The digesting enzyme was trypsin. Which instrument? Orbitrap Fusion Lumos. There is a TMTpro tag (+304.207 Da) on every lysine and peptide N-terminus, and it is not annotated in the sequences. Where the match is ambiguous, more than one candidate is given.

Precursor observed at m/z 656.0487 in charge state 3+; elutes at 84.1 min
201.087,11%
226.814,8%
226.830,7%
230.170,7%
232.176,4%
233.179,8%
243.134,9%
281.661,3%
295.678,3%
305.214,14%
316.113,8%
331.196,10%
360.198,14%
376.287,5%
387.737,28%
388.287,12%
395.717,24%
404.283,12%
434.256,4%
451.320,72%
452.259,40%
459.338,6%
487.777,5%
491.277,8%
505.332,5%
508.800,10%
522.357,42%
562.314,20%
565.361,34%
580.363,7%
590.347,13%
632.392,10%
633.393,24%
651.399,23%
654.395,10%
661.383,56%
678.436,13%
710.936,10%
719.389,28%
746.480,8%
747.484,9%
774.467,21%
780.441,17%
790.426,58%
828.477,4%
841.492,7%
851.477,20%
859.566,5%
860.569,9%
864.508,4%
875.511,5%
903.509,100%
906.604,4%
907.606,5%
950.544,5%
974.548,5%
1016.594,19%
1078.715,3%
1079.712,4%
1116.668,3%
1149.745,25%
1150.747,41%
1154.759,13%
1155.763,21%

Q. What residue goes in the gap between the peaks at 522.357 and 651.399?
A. The residue matching the gap of 129.042 is glutamate (E), residue mass 129.043.

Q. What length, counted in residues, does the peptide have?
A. Residue count: 12.

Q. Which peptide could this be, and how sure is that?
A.
#1 EQVLEIVAEEAK | near certain, 99%

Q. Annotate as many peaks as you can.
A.
| m/z | ion |
|---|---|
| 451.320 | y1 |
| 522.357 | y2 |
| 651.399 | y3 |
| 780.441 | y4 |
| 851.477 | y5 |
| 950.544 | y6 |
| 434.256 | b1 |
| 562.314 | b2 |
| 661.383 | b3 |
| 774.467 | b4 |
| 903.509 | b5 |
| 1016.594 | b6 |
| 505.332 | y2-17 |
| 633.393 | a3 |
| 875.511 | a5 |
| 201.087 | int AE |
| 243.134 | int LE |
| 305.214 | tag ion |